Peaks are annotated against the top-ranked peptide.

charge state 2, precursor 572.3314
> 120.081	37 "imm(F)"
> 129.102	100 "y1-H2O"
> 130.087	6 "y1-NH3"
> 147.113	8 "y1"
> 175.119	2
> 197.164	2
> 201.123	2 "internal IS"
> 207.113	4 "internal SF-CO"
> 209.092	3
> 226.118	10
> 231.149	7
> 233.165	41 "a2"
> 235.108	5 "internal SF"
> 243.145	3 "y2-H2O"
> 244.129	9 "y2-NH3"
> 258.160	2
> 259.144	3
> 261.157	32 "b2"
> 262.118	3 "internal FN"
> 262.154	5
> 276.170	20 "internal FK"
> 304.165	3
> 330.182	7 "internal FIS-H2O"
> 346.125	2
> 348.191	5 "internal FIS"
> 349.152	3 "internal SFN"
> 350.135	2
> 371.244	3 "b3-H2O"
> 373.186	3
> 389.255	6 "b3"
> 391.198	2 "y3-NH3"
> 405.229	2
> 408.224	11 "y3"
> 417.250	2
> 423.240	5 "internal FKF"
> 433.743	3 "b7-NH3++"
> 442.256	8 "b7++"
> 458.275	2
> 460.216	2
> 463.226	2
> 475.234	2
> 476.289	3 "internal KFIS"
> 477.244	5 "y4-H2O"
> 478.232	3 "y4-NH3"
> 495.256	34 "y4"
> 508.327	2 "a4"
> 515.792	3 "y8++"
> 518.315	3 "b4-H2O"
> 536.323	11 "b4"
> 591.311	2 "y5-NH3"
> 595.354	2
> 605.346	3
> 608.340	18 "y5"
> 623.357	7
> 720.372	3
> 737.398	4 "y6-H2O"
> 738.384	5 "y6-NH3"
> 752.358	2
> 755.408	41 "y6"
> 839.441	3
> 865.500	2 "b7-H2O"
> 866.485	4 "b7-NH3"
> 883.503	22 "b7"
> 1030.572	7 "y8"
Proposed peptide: IFKFISFNK
Match confidence: 0.99
PTMs: none
Elemental formula: C58H86N12O12
Matched intensity: 87%
Cleavages seen: 8 of 8
Residues the ladder does not order: none

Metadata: Conditions of this sample: run type: standard. MS2 fragmentation method: HCD. The sample consists of synthetic peptides.